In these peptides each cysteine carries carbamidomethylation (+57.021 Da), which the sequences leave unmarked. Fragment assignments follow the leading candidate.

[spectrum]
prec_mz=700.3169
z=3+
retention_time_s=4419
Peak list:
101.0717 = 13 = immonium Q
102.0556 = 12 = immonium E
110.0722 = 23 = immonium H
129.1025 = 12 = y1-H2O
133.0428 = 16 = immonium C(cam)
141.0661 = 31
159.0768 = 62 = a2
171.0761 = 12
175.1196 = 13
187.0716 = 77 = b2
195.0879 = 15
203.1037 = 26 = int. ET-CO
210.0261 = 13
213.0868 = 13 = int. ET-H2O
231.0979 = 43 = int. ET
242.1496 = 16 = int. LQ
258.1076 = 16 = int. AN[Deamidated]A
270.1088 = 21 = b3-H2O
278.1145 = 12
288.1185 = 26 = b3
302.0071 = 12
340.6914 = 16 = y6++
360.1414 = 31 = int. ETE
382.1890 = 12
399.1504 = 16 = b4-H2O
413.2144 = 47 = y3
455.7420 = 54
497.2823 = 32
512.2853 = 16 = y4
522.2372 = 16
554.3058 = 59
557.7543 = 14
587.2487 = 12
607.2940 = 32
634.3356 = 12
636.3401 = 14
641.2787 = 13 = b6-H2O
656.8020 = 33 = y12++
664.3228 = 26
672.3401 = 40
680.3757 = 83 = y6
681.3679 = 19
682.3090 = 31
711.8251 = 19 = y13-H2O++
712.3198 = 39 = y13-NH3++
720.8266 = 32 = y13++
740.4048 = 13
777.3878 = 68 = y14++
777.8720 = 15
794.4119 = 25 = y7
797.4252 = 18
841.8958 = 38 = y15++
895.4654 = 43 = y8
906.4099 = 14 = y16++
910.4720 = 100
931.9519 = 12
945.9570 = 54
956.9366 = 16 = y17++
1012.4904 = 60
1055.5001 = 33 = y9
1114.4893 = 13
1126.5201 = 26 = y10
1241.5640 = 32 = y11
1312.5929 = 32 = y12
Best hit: GETEELQAN[Deamidated]ACTNPAVHEK (98%)
Mods: deamidation on N9 | Explained intensity: 58% | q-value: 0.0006 | Residues whose order the peaks leave open: G1-E2, P14-A15, H17-K19

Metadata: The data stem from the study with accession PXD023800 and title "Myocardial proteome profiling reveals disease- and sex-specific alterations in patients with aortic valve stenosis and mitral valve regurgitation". This one is from Homo sapiens. Experimental condition: run type: pooled QC; method: Q Exactive HF-X, label-free data-dependent acquisition, unfractionated. Proteins were digested with trypsin. The spectra were recorded with HCD fragmentation.